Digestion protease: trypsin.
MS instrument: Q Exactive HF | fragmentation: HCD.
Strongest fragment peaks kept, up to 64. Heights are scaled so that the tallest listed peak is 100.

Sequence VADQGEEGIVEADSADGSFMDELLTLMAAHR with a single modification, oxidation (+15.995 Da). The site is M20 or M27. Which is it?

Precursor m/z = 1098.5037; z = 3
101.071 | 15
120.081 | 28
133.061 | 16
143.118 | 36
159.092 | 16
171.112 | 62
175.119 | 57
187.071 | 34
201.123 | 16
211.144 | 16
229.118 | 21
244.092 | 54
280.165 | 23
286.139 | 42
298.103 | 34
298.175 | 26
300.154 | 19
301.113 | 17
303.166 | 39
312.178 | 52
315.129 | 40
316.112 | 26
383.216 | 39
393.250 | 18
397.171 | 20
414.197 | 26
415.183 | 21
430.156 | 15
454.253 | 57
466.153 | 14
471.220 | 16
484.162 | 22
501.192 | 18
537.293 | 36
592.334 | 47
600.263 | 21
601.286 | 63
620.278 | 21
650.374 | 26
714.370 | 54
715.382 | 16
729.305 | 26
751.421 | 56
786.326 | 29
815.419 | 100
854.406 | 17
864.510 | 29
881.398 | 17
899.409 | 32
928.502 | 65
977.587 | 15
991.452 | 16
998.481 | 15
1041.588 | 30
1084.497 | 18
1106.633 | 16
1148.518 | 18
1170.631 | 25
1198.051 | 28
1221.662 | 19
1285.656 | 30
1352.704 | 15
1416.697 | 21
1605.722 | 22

The modified residue is M27: VADQGEEGIVEADSADGSFMDELLTLM[Oxidation]AAHR. The observation of y5 at 601.286, y7 at 815.419 and y8 at 928.502 is consistent with M27 and inconsistent with M20.

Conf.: near certain, 99%
Assignments: 815.419 (y7), 928.502 (y8), 601.286 (y5), 171.112 (b2), 175.119 (y1), 454.253 (y4), 751.421 (y7-64), 714.370 (y6), 244.092 (int. DQ), 312.178 (y2), 286.139 (b3), 315.129 (int. ADQ), 383.216 (y3), 143.118 (a2), 537.293 (y5-64), 187.071 (int. AD), 298.103 (int. GEE-18), 899.409 (b9), 1285.656 (y11), 1041.588 (y9), 786.326 (b8), 864.510 (y8-64), 120.081 (immonium F), 1198.051 (y22^2), 650.374 (y6-64), 316.112 (int. GEE), 414.197 (b4), 729.305 (b7), 1170.631 (y10), 1416.697 (y12), 600.263 (b6), 229.118 (int. VE), 415.183 (int. VEAD), 397.171 (b4-17), 1221.662 (y11-64), 300.154 (int. EGI), 1148.518 (y21^2), 301.113 (int. DQG), 854.406 (y15^2), 881.398 (b9-18), 1106.633 (y10-64), 471.220 (b5), 201.123 (int. VE-28), 977.587 (y9-64), 998.481 (b10), 1352.704 (y12-64), 430.156 (int. DQGE), 101.071 (immonium Q)